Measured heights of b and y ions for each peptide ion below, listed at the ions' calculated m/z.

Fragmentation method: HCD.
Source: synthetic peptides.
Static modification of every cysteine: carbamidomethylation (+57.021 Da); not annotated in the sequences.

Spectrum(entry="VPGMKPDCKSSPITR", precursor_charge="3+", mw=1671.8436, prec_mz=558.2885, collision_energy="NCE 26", mz=np.array([175.119, 197.128, 243.655, 394.735, 474.750, 486.303, 507.249, 550.765, 573.336, 580.790, 594.281, 644.838, 660.367, 710.358, 725.365, 738.869, 749.873, 787.395, 948.493, 1160.573]), y=np.array([6, 14, 3, 3, 100, 13, 16, 12, 15, 16, 6, 7, 37, 6, 36, 66, 2, 64, 3, 6]), annotation=["y1", "b2", "y4 2+", "y7 2+", "y8 2+", "y4", "b9 2+", "b10 2+", "y5", "y10 2+", "b11 2+", "y11 2+", "y6", "y12 2+", "b7", "y13 2+", "b14 2+", "y14 2+", "y8", "y10"])

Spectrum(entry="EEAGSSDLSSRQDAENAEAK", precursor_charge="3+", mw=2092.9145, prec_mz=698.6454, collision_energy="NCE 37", mz=np.array([147.113, 218.150, 259.092, 347.193, 418.230, 532.273, 609.789, 653.305, 709.847, 732.352, 767.361, 810.877, 854.393, 882.903, 918.422, 1305.603]), y=np.array([49, 100, 53, 19, 15, 19, 13, 46, 40, 21, 28, 44, 23, 49, 41, 12]), annotation=["y1", "y2", "b2", "y3", "y4", "y5", "y11 2+", "y12 2+", "y13 2+", "y7", "y14 2+", "y15 2+", "y16 2+", "y17 2+", "y18 2+", "y12"])

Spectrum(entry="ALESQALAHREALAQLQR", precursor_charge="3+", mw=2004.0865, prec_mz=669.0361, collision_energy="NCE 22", mz=np.array([175.119, 185.128, 314.171, 401.203, 529.262, 539.294, 542.815, 600.299, 603.815, 611.344, 615.357, 639.333, 646.863, 695.875, 703.405, 713.383, 728.441, 731.394, 738.923, 795.423, 799.478, 802.953, 846.469, 910.990, 915.995, 921.479, 928.521]), y=np.array([5, 20, 8, 2, 3, 5, 10, 3, 6, 17, 5, 15, 34, 11, 30, 2, 4, 5, 45, 3, 5, 22, 73, 100, 2, 5, 3]), annotation=["y1", "b2", "b3", "b4", "b5", "b10 2+", "y9 2+", "b6", "b11 2+", "y10 2+", "y5", "b12 2+", "y11 2+", "b13 2+", "y12 2+", "b7", "y6", "b14 2+", "y13 2+", "b15 2+", "y7", "y14 2+", "y15 2+", "y16 2+", "b17 2+", "b9", "y8"])

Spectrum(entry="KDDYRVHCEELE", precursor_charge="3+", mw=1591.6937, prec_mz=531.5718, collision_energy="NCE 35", mz=np.array([148.060, 244.129, 261.145, 339.664, 359.156, 390.187, 457.728, 536.248, 537.743, 602.264, 666.786, 678.321, 723.328, 777.389, 914.448, 1203.521, 1332.564]), y=np.array([100, 5, 23, 1, 17, 1, 19, 1, 22, 55, 100, 5, 10, 3, 10, 1, 1]), annotation=["y1", "b2", "y2", "b5 2+", "b3", "y3", "b7 2+", "y8 2+", "b8 2+", "b9 2+", "b10 2+", "b5", "b11 2+", "b6", "b7", "b9", "b10"])

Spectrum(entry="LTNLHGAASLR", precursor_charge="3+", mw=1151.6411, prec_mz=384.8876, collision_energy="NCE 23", mz=np.array([175.119, 215.139, 223.640, 287.669, 288.203, 290.166, 318.677, 329.182, 354.195, 356.198, 375.235, 412.741, 442.266, 446.272, 469.762, 517.309, 520.286, 574.331, 711.390, 824.474, 865.453]), y=np.array([1, 6, 1, 1, 1, 1, 1, 2, 1, 18, 1, 6, 1, 3, 39, 2, 100, 15, 7, 1, 1]), annotation=["y1", "b2", "y4 2+", "y6 2+", "y2", "b5 2+", "b6 2+", "b3", "b7 2+", "y7 2+", "y3", "y8 2+", "b4", "y4", "y9 2+", "y5", "y10 2+", "y6", "y7", "y8", "b9"])

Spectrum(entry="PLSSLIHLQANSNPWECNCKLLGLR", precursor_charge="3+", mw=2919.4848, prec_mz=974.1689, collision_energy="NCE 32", mz=np.array([175.119, 211.144, 298.176, 345.224, 385.208, 458.309, 498.292, 567.300, 571.393, 587.833, 611.376, 688.370, 724.860, 748.435, 773.387, 830.408, 861.519, 973.561, 1030.494, 1087.036, 1133.592, 1155.565, 1212.107, 1262.634, 1375.733, 1448.714, 1545.766]), y=np.array([61, 54, 29, 52, 12, 20, 27, 17, 22, 12, 23, 18, 12, 24, 100, 13, 18, 43, 17, 18, 48, 42, 17, 52, 38, 22, 37]), annotation=["y1", "b2", "b3", "y3", "b4", "y4", "b5", "y9 2+", "y5", "b11 2+", "b6", "b13 2+", "y11 2+", "b7", "y12 2+", "y13 2+", "b8", "y8", "y17 2+", "y18 2+", "y9", "y19 2+", "y20 2+", "y10", "b13", "y11", "y12"])

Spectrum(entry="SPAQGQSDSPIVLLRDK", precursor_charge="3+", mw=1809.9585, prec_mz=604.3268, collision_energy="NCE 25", mz=np.array([147.113, 185.092, 256.129, 262.140, 322.708, 372.242, 384.188, 418.241, 441.209, 477.311, 520.827, 531.325, 569.268, 578.340, 621.856, 644.409, 685.886, 714.396, 743.477, 771.327, 775.420, 778.426, 813.944, 832.934, 856.561, 858.359, 953.614, 1040.646, 1068.496]), y=np.array([4, 15, 16, 1, 2, 9, 19, 4, 2, 14, 17, 9, 5, 3, 14, 17, 7, 100, 19, 7, 2, 39, 50, 7, 6, 11, 5, 2, 10]), annotation=["y1", "b2", "b3", "y2", "y5 2+", "y6 2+", "b4", "y3", "b5", "y8 2+", "y9 2+", "y4", "b6", "y10 2+", "y11 2+", "y5", "y12 2+", "y13 2+", "y6", "b8", "b15 2+", "y14 2+", "y15 2+", "b16 2+", "y7", "b9", "y8", "y9", "b11"])

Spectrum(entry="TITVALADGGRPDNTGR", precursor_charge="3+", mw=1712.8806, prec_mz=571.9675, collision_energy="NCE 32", mz=np.array([175.119, 215.139, 232.140, 316.187, 330.159, 333.188, 408.210, 415.255, 436.720, 447.231, 465.231, 486.292, 522.745, 558.263, 562.258, 614.805, 650.324, 659.311, 691.357, 699.858, 741.881, 750.382, 806.924, 842.462, 929.455]), y=np.array([2, 13, 1, 5, 1, 1, 1, 1, 1, 9, 30, 1, 5, 14, 1, 18, 46, 5, 1, 22, 2, 100, 1, 1, 1]), annotation=["y1", "b2", "y2", "b3", "y6 2+", "y3", "y7 2+", "b4", "y8 2+", "y4", "y9 2+", "b5", "y10 2+", "y11 2+", "y5", "y12 2+", "y13 2+", "y6", "b14 2+", "y14 2+", "b15 2+", "y15 2+", "y16 2+", "b9", "y9"])

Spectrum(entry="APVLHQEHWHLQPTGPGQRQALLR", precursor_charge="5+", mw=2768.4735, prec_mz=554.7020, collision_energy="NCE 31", mz=np.array([169.097, 175.119, 268.166, 288.203, 346.877, 381.250, 401.287, 431.918, 450.235, 471.286, 492.921, 518.309, 519.812, 525.272, 548.323, 549.778, 557.985, 598.847, 600.383, 610.313, 618.307, 620.011, 646.367, 647.373, 665.698, 674.849, 708.712, 711.402, 738.878, 751.398, 767.944, 790.405, 797.084, 834.779, 836.474, 912.469, 929.513, 1007.506, 1062.564, 1098.548, 1126.593]), y=np.array([8, 7, 3, 1, 4, 1, 1, 13, 1, 3, 4, 1, 14, 1, 32, 1, 4, 21, 1, 1, 8, 3, 1, 100, 4, 6, 3, 11, 5, 7, 10, 1, 8, 3, 4, 1, 2, 1, 1, 2, 1]), annotation=["b2", "y1", "b3", "y2", "y9 3+", "b4", "y3", "y12 3+", "b11 3+", "y8 2+", "b12 3+", "b5", "y9 2+", "b13 3+", "y10 2+", "b9 2+", "y15 3+", "y11 2+", "y5", "b16 3+", "b10 2+", "y16 3+", "b6", "y12 2+", "y17 3+", "b11 2+", "y18 3+", "y13 2+", "b12 2+", "y19 3+", "y14 2+", "b21 3+", "y20 3+", "y21 3+", "y15 2+", "b8", "y16 2+", "b18 2+", "y18 2+", "b9", "y19 2+"])

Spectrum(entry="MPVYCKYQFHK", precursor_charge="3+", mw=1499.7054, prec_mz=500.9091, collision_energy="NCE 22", mz=np.array([147.113, 229.101, 328.169, 505.747, 559.299, 587.279, 636.813, 677.807, 685.340, 722.362]), y=np.array([1, 1, 2, 2, 1, 13, 22, 4, 100, 2]), annotation=["y1", "b2", "b3", "y7 2+", "y4", "y8 2+", "y9 2+", "b10 2+", "y10 2+", "y5"])

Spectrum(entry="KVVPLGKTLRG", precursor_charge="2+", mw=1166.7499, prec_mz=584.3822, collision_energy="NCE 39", mz=np.array([228.171, 232.140, 316.198, 327.239, 345.224, 372.740, 421.266, 446.272, 470.801, 574.367, 631.389, 744.473, 841.525, 940.594, 1039.662]), y=np.array([5, 1, 2, 12, 2, 4, 19, 4, 6, 3, 18, 14, 100, 20, 7]), annotation=["b2", "y2", "y6 2+", "b3", "y3", "y7 2+", "y8 2+", "y4", "y9 2+", "y5", "y6", "y7", "y8", "y9", "y10"])

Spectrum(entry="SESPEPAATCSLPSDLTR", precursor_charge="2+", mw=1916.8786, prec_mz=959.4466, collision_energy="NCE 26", mz=np.array([175.119, 217.082, 276.167, 304.114, 389.251, 401.167, 530.209, 591.310, 688.362, 694.846, 698.299, 759.367, 769.336, 801.446, 807.893, 851.409, 870.384, 888.479, 1030.415, 1048.509, 1117.447, 1149.557, 1220.594, 1230.531, 1291.631, 1388.684, 1517.726, 1614.779]), y=np.array([5, 9, 4, 10, 11, 4, 23, 3, 75, 100, 9, 3, 12, 8, 82, 38, 5, 14, 2, 25, 2, 34, 24, 10, 6, 66, 5, 5]), annotation=["y1", "b2", "y2", "b3", "y3", "b4", "b5", "y5", "y6", "y13 2+", "b7", "y14 2+", "b8", "y7", "y15 2+", "y16 2+", "b9", "y8", "b10", "y9", "b11", "y10", "y11", "b12", "y12", "y13", "y14", "y15"])

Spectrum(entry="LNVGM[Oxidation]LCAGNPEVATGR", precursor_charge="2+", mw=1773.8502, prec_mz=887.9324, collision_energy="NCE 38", mz=np.array([175.119, 228.134, 232.140, 327.203, 333.188, 384.224, 404.225, 486.249, 503.294, 531.260, 632.336, 729.389, 843.432, 900.453, 971.490, 1131.521, 1244.605, 1448.662]), y=np.array([15, 78, 15, 6, 22, 7, 44, 2, 36, 6, 6, 100, 16, 69, 64, 82, 39, 2]), annotation=["y1", "b2", "y2", "b3", "y3", "b4", "y4", "y10 2+", "y5", "b5", "y6", "y7", "y8", "y9", "y10", "y11", "y12", "y14"])

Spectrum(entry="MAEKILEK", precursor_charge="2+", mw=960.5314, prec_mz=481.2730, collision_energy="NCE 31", mz=np.array([147.113, 203.085, 276.155, 315.713, 332.127, 380.234, 389.239, 408.220, 415.753, 460.222, 502.324, 573.307, 630.419, 686.391, 759.461, 815.433, 830.498]), y=np.array([46, 50, 18, 3, 13, 9, 30, 1, 55, 9, 31, 17, 36, 12, 75, 11, 100]), annotation=["y1", "b2", "y2", "y5 2+", "b3", "y6 2+", "y3", "b7 2+", "y7 2+", "b4", "y4", "b5", "y5", "b6", "y6", "b7", "y7"])